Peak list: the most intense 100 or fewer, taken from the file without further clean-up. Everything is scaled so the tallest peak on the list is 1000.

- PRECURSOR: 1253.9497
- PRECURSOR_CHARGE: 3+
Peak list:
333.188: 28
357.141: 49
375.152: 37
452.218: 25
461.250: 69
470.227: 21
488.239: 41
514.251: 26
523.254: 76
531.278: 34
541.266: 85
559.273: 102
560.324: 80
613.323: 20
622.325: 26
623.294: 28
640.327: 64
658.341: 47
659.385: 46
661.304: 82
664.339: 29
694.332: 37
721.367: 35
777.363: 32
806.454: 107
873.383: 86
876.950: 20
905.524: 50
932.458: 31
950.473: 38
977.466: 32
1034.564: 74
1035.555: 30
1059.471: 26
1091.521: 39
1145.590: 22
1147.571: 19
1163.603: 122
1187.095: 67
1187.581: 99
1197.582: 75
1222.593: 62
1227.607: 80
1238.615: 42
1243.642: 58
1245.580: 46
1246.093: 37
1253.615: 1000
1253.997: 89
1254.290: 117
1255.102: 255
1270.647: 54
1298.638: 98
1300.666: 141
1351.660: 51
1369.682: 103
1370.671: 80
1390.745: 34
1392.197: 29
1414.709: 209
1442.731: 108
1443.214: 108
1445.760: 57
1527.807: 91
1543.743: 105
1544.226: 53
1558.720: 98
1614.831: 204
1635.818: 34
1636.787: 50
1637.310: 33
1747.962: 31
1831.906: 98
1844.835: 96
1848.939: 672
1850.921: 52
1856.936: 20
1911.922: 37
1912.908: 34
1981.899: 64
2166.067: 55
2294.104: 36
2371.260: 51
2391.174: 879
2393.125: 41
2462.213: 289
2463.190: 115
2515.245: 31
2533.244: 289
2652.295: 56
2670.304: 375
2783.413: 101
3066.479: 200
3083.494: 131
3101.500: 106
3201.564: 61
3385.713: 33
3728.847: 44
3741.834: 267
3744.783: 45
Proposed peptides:
1. GSTELAVW(diox)TLHAAPGATSEPHSLNHEEVFVVQTGR (90%)
Modified residues: dioxidation on W8
Elemental formula: C164H251N47O55
Calculated mass: 3758.8289 Da
Precursor error: -0.4 ppm
Bond coverage: 25 of 34
Protein: Cupin domain protein (SRIMR7_40195, A0ABY3ZIZ9)
Location: 28-62
Measured neutral mass: 3758.827 Da
Interpreted peaks: 2391.174 -> y22+, 1848.939 -> y16+, 2670.304 -> y25+, 2462.213 -> y23+, 2533.244 -> y24+, 1414.709 -> y12+, 1614.831 -> y14+, 1300.666 -> y11+, 3083.494 -> b29-H2O+, 1163.603 -> y10+, 1442.731 -> y27++, 806.454 -> y7+, 3101.500 -> b29+, 1369.682 -> b13+, 559.273 -> b6+, 2783.413 -> y26+, 1187.581 -> y22-NH3++, 1298.638 -> b12+, 1831.906 -> y16-NH3+, 1527.807 -> y13+, 541.266 -> b6-H2O+, 560.324 -> y5+, 1227.607 -> b11+, 1034.564 -> y9+, 461.250 -> y4+, 1187.095 -> y22-H2O++, 640.327 -> b7-H2O+, 1222.593 -> y23-H2O++, 3201.564 -> y29+, 2652.295 -> y25-H2O+, 2166.067 -> y19+, 1270.647 -> a12+, 1351.660 -> b13-H2O+, 1636.787 -> y30++, 905.524 -> y8+, 357.141 -> b4-H2O+, 658.341 -> b7+, 659.385 -> y6+, 488.239 -> b5+, 1911.922 -> b19+, 375.152 -> b4+, 2294.104 -> y21+, 531.278 -> a6+, 3385.713 -> y31+, 977.466 -> b9+, 2515.245 -> y24-H2O+, 1392.197 -> y26++, 333.188 -> y3+, 1145.590 -> y10-H2O+, 470.227 -> b5-H2O+, 1147.571 -> y21++

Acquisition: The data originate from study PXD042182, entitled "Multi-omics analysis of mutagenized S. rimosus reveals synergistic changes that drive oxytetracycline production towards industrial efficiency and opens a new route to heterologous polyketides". Organism: Streptomyces rimosus subsp. rimosus. Conditions of this sample: material: cells. Proteins were proteolysed with trypsin. MS/MS acquired on Q Exactive HF. Fragments with a clear isotope pattern were recalculated as singly charged ions.